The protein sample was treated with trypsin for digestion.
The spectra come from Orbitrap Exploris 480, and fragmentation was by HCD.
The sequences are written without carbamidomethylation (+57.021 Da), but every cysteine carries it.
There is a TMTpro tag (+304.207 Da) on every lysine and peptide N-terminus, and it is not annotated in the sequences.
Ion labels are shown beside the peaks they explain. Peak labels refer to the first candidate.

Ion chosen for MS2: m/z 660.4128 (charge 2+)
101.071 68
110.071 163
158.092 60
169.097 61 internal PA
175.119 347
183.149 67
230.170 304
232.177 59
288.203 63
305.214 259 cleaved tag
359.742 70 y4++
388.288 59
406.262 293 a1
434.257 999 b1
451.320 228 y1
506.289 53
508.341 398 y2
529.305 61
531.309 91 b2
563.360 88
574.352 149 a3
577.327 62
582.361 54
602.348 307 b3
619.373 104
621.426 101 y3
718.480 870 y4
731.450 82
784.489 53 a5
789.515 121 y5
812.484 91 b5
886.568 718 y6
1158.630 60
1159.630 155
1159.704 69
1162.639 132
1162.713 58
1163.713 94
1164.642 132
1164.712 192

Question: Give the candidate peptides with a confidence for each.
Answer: EPAPLGK
How sure: 99%